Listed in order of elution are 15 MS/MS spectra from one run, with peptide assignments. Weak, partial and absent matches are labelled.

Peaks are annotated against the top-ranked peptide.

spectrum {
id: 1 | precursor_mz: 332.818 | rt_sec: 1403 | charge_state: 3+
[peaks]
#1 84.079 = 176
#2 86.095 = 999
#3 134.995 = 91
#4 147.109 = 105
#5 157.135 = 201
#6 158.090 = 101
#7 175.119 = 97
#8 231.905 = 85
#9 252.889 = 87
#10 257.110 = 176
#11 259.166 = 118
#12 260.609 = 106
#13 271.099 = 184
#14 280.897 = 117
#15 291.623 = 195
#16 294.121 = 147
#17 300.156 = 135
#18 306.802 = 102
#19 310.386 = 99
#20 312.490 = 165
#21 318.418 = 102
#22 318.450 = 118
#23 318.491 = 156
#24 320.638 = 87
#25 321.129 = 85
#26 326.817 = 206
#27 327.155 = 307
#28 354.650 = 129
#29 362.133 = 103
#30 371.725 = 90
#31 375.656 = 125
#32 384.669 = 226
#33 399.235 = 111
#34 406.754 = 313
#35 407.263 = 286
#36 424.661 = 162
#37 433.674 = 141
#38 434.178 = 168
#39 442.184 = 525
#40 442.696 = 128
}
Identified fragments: 175.119 (y1), 320.638 (y6^2), 384.669 (y8^2), 442.184 (y9^2), 158.090 (y1-17), 433.674 (y9-17^2), 326.817 (p-18^3), 86.095 (immonium L/I)
Best candidate: LDGAVGGDVR, carrying a calcium ion in place of two protons (+37.947 Da) at an undetermined site, 0.30

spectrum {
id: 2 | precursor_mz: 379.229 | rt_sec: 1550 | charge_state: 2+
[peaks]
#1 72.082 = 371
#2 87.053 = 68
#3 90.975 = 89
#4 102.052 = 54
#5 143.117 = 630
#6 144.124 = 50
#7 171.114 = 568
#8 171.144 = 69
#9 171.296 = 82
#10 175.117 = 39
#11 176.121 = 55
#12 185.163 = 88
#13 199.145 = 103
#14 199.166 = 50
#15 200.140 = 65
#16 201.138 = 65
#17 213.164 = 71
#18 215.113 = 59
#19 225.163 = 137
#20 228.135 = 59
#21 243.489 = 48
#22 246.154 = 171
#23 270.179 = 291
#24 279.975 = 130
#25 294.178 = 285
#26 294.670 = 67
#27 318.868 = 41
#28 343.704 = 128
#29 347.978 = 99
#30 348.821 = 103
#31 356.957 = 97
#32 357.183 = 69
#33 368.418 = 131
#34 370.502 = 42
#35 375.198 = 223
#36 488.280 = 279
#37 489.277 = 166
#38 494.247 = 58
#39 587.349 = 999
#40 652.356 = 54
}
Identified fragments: 175.117 (y1), 246.154 (y2), 375.198 (y3), 488.280 (y4), 587.349 (y5), 294.178 (y5^2), 171.114 (b2), 270.179 (b3), 357.183 (y3-18), 143.117 (a2), 199.145 (VV internal), 72.082 (immonium V)
Best candidate: AVVLEAR, 0.98
Elemental formula: C33H60N10O10; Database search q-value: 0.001; Residues whose order the peaks leave open: A1-V2

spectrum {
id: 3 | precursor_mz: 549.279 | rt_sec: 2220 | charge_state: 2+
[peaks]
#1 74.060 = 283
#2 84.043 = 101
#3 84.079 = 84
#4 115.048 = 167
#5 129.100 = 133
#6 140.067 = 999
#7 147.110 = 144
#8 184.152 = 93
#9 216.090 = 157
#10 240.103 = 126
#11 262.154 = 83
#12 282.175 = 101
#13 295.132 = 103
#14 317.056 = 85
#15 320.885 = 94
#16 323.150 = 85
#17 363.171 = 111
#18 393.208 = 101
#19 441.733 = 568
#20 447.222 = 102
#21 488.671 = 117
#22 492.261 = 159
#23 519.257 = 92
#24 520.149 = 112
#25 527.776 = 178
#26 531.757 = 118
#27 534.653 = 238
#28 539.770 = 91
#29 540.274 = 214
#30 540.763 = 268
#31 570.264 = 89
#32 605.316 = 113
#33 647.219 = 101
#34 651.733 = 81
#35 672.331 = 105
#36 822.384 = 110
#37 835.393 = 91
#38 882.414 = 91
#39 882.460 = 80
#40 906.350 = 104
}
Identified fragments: 672.331 (y6), 393.208 (y7^2), 882.460 (y8), 441.733 (y8^2), 492.261 (y9^2), 115.048 (b1), 540.274 (p-18^2), 540.763 (p-17^2), 74.060 (immonium T)
Best candidate: (+43.01)-ATPIAHTMGR, 0.40

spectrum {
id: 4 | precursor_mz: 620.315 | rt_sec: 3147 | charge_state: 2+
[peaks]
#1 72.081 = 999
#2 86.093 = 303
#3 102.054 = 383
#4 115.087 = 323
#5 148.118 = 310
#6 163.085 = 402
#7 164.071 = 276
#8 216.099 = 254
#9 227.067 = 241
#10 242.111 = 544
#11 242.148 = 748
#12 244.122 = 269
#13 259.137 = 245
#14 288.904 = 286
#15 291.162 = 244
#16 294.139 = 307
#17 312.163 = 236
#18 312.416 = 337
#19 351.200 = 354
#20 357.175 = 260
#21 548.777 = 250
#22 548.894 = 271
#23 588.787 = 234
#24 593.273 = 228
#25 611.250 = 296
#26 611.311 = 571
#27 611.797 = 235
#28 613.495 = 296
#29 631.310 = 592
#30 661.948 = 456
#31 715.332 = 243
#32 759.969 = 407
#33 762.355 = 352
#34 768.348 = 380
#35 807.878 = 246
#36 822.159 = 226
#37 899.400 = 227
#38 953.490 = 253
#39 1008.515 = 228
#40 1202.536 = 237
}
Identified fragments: 631.310 (y7), 762.355 (y8), 899.400 (y9), 242.148 (b2), 115.087 (a1), 611.311 (p-18^2), 611.797 (p-17^2), 72.081 (immonium V), 102.054 (immonium E)
Best candidate: (+43.01)-VVVHMGVGEGGR, 0.25

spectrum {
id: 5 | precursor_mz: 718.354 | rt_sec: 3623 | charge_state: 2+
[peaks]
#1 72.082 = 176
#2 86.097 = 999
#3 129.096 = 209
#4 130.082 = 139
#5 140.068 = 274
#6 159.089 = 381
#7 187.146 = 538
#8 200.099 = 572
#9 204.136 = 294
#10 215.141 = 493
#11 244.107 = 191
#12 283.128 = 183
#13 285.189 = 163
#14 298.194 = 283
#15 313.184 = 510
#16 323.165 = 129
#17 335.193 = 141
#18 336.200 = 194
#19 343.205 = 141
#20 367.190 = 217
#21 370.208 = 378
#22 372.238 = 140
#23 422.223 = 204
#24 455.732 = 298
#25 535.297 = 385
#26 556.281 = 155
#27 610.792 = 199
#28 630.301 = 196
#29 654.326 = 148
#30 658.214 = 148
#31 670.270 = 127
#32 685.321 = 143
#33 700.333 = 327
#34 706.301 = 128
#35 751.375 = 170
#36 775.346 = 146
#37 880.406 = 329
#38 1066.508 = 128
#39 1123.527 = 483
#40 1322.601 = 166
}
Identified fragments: 335.193 (y3), 422.223 (y4), 751.375 (y7), 1066.508 (y9), 1123.527 (y10), 654.326 (y12^2), 313.184 (b4), 370.208 (b5), 556.281 (b6), 685.321 (b7), 367.190 (y7-18^2), 285.189 (a4), 86.097 (immonium L/I), 159.089 (immonium W)
Best candidate: AGALGWETDLSSTK, 0.99
Elemental formula: C62H98N16O23; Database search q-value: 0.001; Residues whose order the peaks leave open: A1-G2, A3-L4, T8-L10, S12-K14

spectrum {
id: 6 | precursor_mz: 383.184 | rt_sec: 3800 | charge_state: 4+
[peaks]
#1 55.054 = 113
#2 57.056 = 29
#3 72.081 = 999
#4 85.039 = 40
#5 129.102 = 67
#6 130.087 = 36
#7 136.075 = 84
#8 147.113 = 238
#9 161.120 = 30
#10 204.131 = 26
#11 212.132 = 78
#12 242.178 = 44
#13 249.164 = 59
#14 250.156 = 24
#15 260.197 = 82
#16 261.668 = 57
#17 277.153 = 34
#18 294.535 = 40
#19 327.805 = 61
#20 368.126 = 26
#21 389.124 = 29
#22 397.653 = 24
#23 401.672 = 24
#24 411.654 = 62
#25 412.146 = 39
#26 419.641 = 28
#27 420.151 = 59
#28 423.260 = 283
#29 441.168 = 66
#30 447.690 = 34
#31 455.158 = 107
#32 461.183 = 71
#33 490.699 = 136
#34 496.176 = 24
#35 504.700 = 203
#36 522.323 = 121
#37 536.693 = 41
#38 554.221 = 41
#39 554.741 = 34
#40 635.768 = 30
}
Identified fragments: 147.113 (y1), 260.197 (y2), 423.260 (y3), 212.132 (y3^2), 522.323 (y4), 261.668 (y4^2), 129.102 (y1-18), 130.087 (y1-17), 277.153 (YI internal), 72.081 (immonium V), 136.075 (immonium Y)
Best candidate: DNSPVTADAVVYIK and a calcium ion in place of two protons (+37.947 Da), position not fixed by the fragments, 0.40

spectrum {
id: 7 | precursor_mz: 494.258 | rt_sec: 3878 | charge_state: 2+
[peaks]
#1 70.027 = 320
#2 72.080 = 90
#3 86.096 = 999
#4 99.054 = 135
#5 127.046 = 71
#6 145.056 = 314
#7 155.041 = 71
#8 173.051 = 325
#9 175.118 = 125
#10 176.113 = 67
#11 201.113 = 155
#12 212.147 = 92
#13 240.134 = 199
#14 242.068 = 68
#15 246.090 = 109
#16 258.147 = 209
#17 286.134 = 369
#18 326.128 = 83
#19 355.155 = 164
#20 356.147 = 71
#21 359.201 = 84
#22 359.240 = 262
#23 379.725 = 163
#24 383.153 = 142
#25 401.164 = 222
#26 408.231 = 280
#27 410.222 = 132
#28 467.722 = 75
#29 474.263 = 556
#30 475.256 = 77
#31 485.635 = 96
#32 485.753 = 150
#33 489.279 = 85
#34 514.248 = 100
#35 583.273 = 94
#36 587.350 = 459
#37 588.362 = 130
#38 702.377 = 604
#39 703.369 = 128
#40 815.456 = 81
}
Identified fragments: 175.118 (y1), 359.240 (y3), 474.263 (y4), 587.350 (y5), 702.377 (y6), 815.456 (y7), 408.231 (y7^2), 173.051 (b2), 286.134 (b3), 401.164 (b4), 514.248 (b5), 155.041 (b2-18), 383.153 (b4-18), 258.147 (a3), 86.096 (immonium L/I)
Best candidate: N(+0.98)GLDLDALR, 0.98
Elemental formula: C41H70N12O16; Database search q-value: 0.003; Residues whose order the peaks leave open: N1-G2, A7-L8

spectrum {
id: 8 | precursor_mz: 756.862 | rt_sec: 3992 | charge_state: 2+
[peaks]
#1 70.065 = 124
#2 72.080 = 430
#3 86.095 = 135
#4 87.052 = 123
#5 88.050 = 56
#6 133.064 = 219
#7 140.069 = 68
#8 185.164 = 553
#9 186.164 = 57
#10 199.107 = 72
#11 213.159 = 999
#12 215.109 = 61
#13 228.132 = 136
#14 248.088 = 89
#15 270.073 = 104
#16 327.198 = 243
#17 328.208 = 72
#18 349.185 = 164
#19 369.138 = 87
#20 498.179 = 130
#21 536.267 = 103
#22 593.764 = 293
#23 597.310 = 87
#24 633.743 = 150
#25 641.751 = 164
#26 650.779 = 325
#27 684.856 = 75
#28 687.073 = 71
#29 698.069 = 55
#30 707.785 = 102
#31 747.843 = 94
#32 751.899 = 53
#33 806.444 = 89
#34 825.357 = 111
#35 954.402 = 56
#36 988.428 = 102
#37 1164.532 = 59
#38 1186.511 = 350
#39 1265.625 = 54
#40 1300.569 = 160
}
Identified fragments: 248.088 (y2), 498.179 (y4), 825.357 (y7), 988.428 (y8), 1186.511 (y10), 1300.569 (y11), 213.159 (b2), 327.198 (b3), 1265.625 (b11), 185.164 (a2), 747.843 (p-18^2), 199.107 (PT internal), 228.132 (LN internal), 70.065 (immonium P), 72.080 (immonium V), 86.095 (immonium L/I)
Best candidate: VLNPTYVEVEVDN and a sodium ion in place of a proton (+21.982 Da), position not fixed by the fragments, 0.90

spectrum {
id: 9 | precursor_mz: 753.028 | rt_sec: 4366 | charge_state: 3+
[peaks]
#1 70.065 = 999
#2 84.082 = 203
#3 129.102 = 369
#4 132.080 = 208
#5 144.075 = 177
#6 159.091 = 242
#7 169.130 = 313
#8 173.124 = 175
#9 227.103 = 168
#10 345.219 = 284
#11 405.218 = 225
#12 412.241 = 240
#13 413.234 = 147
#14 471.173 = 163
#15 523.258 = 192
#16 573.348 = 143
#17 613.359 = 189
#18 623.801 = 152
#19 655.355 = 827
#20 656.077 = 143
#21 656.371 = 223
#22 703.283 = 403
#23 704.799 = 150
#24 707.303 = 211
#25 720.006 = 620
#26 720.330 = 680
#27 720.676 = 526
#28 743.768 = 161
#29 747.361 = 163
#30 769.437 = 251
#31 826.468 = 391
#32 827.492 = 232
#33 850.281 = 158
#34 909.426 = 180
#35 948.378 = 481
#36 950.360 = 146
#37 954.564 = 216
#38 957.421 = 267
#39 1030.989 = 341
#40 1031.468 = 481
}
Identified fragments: 345.219 (y3), 769.437 (y7), 826.468 (y8), 954.564 (y9), 655.355 (y12^2), 909.426 (y16^2), 1030.989 (y18^2), 720.006 (y19^3), 948.378 (b8), 707.303 (b12-18^2), 169.130 (a2), 747.361 (p-17^3), 471.173 (DPEE internal), 70.065 (immonium P), 159.091 (immonium W)
Best candidate: VPGWDDYDPEEKGPVLN(+0.98)GLR, 0.80

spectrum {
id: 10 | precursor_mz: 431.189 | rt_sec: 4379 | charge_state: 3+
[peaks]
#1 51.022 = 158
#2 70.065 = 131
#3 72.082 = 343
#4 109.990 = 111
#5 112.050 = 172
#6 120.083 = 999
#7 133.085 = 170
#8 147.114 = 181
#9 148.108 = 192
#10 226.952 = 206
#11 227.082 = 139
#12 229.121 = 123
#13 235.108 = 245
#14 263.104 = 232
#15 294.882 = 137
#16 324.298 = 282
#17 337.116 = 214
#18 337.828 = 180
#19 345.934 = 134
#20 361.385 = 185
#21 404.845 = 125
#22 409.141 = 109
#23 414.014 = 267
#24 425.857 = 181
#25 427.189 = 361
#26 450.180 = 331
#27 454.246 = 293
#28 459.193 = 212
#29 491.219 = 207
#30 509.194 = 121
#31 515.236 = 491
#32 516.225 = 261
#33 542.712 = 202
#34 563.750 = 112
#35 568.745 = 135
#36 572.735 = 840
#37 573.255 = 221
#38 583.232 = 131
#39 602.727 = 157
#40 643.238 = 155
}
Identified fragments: none
Best candidate: no confident match

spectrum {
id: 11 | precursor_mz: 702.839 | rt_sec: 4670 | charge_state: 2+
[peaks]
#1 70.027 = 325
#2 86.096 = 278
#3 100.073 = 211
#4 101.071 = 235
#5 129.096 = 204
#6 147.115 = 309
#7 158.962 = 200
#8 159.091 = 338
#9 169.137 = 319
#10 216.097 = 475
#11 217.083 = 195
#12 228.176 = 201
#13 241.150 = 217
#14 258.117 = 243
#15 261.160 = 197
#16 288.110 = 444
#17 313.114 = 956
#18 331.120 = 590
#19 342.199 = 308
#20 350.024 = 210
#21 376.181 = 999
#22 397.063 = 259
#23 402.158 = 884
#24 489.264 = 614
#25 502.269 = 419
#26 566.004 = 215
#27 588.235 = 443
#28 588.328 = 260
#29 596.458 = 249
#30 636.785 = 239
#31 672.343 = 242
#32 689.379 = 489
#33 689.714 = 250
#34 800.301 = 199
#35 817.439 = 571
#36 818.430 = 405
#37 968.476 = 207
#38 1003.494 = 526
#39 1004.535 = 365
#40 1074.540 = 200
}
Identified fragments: 147.115 (y1), 261.160 (y2), 376.181 (y3), 489.264 (y4), 588.328 (y5), 689.379 (y6), 817.439 (y7), 502.269 (y8^2), 1074.540 (y9), 216.097 (b2), 331.120 (b3), 402.158 (b4), 588.235 (b5), 672.343 (y6-17), 313.114 (b3-18), 800.301 (b7-17), 217.083 (TD internal), 86.096 (immonium L/I), 101.071 (immonium Q), 159.091 (immonium W)
Best candidate: (+43.01)-ATDAWQTVLDNK, 0.90
Elemental formula: C60H93N17O22; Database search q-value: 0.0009; Residues whose order the peaks leave open: A1-T2

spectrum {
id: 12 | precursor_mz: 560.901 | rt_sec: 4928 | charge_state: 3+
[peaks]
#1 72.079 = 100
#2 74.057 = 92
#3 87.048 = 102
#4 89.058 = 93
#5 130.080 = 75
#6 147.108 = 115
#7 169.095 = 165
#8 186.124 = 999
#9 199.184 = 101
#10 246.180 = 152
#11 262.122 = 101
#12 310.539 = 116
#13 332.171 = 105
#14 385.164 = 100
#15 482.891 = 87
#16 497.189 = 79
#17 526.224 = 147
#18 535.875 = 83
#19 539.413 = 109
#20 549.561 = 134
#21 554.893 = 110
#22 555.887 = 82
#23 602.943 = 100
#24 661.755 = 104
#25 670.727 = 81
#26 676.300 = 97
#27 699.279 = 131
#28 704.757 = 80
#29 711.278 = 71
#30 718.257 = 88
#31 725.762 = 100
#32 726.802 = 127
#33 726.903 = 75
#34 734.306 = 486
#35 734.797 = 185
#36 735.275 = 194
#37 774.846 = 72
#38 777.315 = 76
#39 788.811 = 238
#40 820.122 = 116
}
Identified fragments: none
Best candidate: unknown

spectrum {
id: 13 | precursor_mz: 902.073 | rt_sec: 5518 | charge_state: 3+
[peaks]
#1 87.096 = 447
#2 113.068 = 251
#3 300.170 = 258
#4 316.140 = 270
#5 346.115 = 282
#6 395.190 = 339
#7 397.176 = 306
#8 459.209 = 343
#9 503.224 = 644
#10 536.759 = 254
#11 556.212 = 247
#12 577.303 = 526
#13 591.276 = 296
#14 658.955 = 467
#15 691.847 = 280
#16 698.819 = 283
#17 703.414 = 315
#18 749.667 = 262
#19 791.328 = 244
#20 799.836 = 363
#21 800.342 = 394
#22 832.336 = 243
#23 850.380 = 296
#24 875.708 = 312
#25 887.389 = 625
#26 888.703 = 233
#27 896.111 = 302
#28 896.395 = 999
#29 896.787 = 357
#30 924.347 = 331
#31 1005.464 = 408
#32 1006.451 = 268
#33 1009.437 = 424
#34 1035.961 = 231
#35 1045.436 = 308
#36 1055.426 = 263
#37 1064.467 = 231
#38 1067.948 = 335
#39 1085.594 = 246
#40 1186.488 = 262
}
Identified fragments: 1005.464 (y9), 459.209 (b4), 698.819 (b12^2), 850.380 (b15^2), 1064.467 (b19^2), 896.395 (p-17^3)
Best candidate: ESELLDPDKLAFAMTPSEDPAAYR, carrying a calcium ion in place of two protons (+37.947 Da) at an undetermined site, 0.40

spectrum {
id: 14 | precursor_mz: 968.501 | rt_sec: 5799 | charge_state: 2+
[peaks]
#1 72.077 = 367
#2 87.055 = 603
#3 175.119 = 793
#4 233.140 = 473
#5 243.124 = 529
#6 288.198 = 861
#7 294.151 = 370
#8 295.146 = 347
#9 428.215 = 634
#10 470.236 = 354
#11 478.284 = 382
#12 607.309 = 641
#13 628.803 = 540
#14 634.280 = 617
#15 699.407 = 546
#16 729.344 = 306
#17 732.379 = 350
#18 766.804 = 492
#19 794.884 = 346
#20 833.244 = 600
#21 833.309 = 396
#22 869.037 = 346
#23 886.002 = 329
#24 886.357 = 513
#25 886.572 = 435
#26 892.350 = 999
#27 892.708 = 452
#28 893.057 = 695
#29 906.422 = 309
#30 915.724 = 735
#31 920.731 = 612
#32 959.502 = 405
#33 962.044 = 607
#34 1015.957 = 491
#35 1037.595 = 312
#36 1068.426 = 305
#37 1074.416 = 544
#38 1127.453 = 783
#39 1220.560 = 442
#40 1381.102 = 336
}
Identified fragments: none
Best candidate: not identified

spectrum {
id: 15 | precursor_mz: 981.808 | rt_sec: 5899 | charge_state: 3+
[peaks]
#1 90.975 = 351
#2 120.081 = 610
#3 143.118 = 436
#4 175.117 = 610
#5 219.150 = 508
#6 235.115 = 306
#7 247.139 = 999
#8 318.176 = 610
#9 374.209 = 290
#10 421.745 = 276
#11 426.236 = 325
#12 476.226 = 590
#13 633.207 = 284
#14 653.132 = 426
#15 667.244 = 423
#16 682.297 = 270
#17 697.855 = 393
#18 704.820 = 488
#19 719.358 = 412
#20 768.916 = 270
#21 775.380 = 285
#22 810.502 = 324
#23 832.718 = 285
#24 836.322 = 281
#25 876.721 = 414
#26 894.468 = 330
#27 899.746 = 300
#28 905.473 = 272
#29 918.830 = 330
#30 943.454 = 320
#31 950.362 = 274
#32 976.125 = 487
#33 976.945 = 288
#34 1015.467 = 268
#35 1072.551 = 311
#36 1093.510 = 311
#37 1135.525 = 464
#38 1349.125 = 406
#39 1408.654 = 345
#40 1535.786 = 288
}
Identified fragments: 175.117 (y1), 476.226 (y3), 775.380 (y6), 1408.654 (y12), 704.820 (y12^2), 1349.125 (y25^2), 247.139 (b2), 318.176 (b3), 1535.786 (b15), 219.150 (a2), 976.125 (p-17^3), 120.081 (immonium F)
Best candidate: VFAVQEGAIDAGLEIPHNDAVLADWDR + a sodium ion in place of a proton (+21.982 Da) (site open), 0.40

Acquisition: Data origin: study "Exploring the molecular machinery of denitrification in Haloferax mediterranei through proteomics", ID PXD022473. The sample originates from Haloferax mediterranei ATCC 33500. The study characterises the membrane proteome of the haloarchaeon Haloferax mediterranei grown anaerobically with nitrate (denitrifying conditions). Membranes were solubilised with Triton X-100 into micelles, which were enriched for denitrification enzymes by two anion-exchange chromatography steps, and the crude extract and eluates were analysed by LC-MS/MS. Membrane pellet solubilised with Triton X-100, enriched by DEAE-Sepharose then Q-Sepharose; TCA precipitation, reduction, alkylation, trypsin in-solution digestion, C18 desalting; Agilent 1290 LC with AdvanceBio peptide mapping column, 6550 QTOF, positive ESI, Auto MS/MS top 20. Recorded for this sample: strain: R-4 (ATCC 33500); material: membrane fraction (detergent micelles); genotype: wild type; treatment: anaerobic with 50 mM nitrate (denitrifying); time: 6 days anaerobic incubation; medium: 20% salt water with 0.5% yeast extract; extract: Triton X-100 solubilised membrane proteins; method: reversed-phase peptide LC, positive ESI QTOF, Auto MS/MS. The protease used was trypsin. Note that fragmentation was by CID.